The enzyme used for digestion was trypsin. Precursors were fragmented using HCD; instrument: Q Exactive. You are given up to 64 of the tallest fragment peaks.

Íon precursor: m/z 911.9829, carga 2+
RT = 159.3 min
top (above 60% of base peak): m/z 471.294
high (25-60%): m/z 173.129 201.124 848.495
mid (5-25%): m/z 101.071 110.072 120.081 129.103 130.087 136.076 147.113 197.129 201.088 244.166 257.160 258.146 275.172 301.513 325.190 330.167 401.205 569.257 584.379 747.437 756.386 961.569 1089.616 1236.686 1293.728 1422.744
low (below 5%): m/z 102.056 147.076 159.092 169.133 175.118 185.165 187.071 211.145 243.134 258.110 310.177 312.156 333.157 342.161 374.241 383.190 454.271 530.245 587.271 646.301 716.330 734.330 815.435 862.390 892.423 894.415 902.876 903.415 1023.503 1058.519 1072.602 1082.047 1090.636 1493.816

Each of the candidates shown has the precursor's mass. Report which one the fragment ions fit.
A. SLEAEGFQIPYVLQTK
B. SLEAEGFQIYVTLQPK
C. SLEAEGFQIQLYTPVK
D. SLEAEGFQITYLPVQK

Answer: D
Series b and y, matched ions: 15 for A, 16 for B, 15 for C and 20 for D.

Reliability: 99%
Marked peaks: 101.071 = imm Q; 102.056 = imm E; 120.081 = imm F; 129.103 = y1-H2O; 130.087 = y1-NH3; 136.076 = imm Y; 147.113 = y1; 169.133 = int PV-CO; 173.129 = a2; 187.071 = int EG; 197.129 = int PV; 201.088 = int EA; 201.124 = b2; 211.145 = int LP; 243.134 = int LE; 257.160 = y2-H2O; 258.110 = int AEG; 258.146 = y2-NH3; 275.172 = y2; 312.156 = b3-H2O; 325.190 = int PVQ; 330.167 = b3; 333.157 = int GFQ; 374.241 = y3; 383.190 = b4-H2O; 401.205 = b4; 454.271 = y4-NH3; 471.294 = y4; 530.245 = b5; 569.257 = b6-H2O; 584.379 = y5; 587.271 = b6; 716.330 = b7-H2O; 734.330 = b7; 747.437 = y6; 848.495 = y7; 862.390 = b8; 961.569 = y8; 1058.519 = b10-H2O; 1072.602 = y9-NH3; 1089.616 = y9; 1236.686 = y10; 1293.728 = y11; 1422.744 = y12; 1493.816 = y13